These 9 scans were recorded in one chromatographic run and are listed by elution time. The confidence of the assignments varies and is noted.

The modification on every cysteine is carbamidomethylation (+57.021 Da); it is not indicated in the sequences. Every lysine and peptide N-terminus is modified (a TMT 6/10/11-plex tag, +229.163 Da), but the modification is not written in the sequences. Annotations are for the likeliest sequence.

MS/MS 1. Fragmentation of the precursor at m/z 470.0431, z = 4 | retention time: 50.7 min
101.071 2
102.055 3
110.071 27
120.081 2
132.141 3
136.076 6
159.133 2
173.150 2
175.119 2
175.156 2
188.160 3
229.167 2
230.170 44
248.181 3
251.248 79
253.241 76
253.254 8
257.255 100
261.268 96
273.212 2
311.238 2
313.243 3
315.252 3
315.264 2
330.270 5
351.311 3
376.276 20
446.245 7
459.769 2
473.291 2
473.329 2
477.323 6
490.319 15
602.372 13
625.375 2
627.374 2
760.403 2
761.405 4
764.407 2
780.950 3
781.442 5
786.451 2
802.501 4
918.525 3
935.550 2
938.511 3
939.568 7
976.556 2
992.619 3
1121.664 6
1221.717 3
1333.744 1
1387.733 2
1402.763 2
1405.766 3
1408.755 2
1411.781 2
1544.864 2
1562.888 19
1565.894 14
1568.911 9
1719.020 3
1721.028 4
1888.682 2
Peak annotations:
  376.276 y1 +K
  602.372 y3 +PE
  446.245 b2 +TD
  918.525 b4 +KD
  459.769 b4++
  102.055 immonium E
  230.170 whole tag
Candidate: TDKDKPEK - 65%
Measured neutral mass: 1876.143 Da

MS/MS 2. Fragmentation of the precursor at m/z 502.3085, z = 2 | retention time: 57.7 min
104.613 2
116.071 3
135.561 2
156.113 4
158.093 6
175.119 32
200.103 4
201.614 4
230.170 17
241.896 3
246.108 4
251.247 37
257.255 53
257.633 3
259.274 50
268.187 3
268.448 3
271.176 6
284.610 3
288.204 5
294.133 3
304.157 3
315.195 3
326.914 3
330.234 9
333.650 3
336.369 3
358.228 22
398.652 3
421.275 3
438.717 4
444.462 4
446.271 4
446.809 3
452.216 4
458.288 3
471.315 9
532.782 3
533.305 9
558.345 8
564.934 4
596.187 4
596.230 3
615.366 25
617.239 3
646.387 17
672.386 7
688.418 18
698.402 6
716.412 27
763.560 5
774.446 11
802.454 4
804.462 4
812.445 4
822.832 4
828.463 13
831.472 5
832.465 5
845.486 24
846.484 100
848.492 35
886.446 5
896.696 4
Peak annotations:
  175.119 y1 +R
  288.204 y2 +L
  446.271 y4 +GT
  533.305 y5 +S
  646.387 y6 +I
  358.228 b1 +Q
  471.315 b2 +I
  558.345 b3 +S
  615.366 b4 +G
  716.412 b5 +T
  158.093 y1-NH3
  271.176 y2-NH3
  698.402 b5-H2O
  330.234 a1
  688.418 a5
  246.108 SGT internal
  230.170 whole tag
Candidate: QISGTLR - 85%
Error: -0.0 ppm
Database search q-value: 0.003
Protein: Sm protein G (MGAL_10B008898, A0A8B6GT15)
Measured neutral mass: 1002.602 Da
Residues the ladder does not order: none

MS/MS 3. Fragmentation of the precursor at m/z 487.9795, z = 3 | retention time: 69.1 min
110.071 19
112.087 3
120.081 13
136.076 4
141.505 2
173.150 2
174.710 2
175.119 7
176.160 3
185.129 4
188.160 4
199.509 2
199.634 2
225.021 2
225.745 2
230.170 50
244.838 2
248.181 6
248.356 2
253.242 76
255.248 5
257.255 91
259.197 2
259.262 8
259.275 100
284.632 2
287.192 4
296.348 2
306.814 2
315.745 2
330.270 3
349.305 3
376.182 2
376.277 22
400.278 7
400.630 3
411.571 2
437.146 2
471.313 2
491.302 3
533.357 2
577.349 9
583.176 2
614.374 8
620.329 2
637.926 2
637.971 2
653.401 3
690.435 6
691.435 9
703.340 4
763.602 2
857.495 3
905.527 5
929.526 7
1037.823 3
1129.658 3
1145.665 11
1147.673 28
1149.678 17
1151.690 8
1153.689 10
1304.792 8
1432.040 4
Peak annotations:
  376.277 y1 +K
  491.302 y2 +D
  287.192 b1 +G
  400.278 b2 +I
  614.374 b4 +VD
  259.197 a1
  230.170 whole tag
Candidate: GIVDKDK - 75%
Measured neutral mass: 1460.917 Da

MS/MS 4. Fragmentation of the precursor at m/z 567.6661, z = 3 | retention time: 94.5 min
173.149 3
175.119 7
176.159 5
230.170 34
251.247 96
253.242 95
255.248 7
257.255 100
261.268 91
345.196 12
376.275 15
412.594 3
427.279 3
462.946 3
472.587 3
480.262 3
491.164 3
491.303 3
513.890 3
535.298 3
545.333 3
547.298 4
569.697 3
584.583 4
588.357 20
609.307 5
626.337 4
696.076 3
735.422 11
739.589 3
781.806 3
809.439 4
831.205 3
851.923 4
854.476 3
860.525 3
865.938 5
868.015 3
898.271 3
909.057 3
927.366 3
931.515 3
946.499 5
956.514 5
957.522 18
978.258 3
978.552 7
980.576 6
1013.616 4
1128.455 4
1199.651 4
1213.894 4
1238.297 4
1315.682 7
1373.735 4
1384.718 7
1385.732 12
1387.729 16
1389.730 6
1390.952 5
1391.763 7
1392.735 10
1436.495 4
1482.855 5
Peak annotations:
  376.275 y1 +K
  491.303 y2 +D
  588.357 y3 +P
  735.422 y4 +F
  345.196 b1 +D
  609.307 b3 +YT
  480.262 a2
  230.170 whole tag
Candidate: DYTKFPDK - 90%
Error: +0.7 ppm
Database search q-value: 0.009
Protein: NADH dehydrogenase [ubiquinone] 1 alpha subcomplex subunit 11 (MGAL_10B031310, A0A8B6EXL9)
Measured neutral mass: 1699.976 Da
Residues the ladder does not order: Y2-T3

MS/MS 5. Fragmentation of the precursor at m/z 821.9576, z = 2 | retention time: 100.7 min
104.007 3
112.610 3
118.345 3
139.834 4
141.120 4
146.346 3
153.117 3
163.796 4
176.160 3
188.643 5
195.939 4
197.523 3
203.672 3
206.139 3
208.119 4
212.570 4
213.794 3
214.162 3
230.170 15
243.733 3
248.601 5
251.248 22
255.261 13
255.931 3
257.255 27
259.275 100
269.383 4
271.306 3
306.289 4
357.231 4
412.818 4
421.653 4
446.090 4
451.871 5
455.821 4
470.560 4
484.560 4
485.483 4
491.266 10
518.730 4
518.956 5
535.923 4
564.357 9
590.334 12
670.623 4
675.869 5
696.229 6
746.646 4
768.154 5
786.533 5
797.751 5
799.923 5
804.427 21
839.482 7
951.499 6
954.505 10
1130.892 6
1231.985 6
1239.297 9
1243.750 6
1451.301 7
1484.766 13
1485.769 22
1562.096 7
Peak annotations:
  564.357 y3 +STK
  839.482 y5 +FQ
  954.505 y6 +D
  491.266 b3 +SSS
  590.334 b4 +V
  804.427 b6 +VD
  951.499 b7 +F
  230.170 whole tag
Candidate: SSSVVDFQSTK - 80%
Measured neutral mass: 1641.901 Da

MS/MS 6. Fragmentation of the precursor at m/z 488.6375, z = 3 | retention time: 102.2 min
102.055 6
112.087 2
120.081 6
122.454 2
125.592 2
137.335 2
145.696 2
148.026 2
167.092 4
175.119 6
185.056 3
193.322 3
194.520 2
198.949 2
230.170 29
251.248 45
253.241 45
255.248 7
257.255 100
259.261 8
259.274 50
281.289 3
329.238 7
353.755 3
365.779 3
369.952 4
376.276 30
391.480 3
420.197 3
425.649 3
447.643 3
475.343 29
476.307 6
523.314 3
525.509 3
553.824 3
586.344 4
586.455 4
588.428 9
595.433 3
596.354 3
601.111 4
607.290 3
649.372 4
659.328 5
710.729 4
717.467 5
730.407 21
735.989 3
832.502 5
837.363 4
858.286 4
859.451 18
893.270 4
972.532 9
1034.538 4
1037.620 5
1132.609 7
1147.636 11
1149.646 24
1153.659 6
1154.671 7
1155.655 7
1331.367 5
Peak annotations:
  376.276 y1 +K
  475.343 y2 +V
  588.428 y3 +L
  717.467 y4 +E
  832.502 y5 +D
  329.238 b1 +V
  476.307 b2 +F
  730.407 b4-NH3
  859.451 b5-NH3
  972.532 b6-NH3
  102.055 immonium E
  112.087 immonium R-NH3
  120.081 immonium F
  230.170 whole tag
Candidate: VFRDELVK - 99%
Error: -0.5 ppm
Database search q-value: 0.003
Protein: AAA domain-containing protein (MGAL_10B041690, A0A8B6DIC5)
Measured neutral mass: 1462.891 Da
Residues the ladder does not order: none

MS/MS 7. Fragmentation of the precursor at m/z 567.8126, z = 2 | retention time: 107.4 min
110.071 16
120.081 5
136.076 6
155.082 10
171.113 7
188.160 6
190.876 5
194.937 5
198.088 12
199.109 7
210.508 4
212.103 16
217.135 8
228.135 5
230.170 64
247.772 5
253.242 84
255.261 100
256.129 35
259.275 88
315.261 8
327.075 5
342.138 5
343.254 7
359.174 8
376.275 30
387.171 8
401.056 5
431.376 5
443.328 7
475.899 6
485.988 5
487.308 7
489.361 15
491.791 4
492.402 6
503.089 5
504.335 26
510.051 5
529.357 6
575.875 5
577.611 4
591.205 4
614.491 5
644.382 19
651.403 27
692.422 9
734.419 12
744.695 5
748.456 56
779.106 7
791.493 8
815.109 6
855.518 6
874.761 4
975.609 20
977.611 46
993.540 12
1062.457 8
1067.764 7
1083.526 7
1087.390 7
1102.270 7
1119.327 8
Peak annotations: none made
Candidate: no reliable match
Measured neutral mass: 1133.611 Da

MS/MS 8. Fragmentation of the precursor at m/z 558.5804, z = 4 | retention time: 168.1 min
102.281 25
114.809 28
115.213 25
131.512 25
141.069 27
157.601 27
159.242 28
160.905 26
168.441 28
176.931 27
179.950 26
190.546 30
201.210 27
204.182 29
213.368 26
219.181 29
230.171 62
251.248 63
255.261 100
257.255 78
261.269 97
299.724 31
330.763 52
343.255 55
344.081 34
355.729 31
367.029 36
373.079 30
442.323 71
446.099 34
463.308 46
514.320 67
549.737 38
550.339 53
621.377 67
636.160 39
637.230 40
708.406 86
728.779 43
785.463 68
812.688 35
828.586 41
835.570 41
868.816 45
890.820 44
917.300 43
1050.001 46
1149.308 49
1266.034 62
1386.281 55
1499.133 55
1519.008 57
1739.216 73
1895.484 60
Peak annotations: none made
Candidate: not identified
Measured neutral mass: 2230.292 Da

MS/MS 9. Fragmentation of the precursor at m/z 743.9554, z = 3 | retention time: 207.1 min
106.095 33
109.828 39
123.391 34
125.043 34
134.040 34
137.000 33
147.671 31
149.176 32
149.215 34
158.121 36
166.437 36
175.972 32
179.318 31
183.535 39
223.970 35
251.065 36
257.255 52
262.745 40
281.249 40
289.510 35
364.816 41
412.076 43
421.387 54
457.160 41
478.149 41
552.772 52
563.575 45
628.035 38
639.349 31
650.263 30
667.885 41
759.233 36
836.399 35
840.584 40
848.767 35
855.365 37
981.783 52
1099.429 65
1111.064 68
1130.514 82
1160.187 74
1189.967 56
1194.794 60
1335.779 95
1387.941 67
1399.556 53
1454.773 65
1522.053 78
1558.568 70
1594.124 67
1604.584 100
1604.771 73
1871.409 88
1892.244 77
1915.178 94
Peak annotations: none made
Candidate: none found
Measured neutral mass: 2228.844 Da

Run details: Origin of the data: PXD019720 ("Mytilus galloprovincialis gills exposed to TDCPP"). Sample origin: Mytilus galloprovincialis. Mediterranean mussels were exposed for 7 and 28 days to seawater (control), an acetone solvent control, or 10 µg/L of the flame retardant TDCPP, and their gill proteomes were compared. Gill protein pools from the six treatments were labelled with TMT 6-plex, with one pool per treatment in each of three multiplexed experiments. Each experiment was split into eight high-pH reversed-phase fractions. Conditions of this sample: run type: fraction series; material: gills; mixed conditions: control, solvent control (acetone) and TDCPP 10 µg/L at 7 and 28 days; extract: high pH reversed-phase peptide fraction; fraction: fraction 5. The peptides result from digestion with trypsin. The data come from LTQ Orbitrap Elite.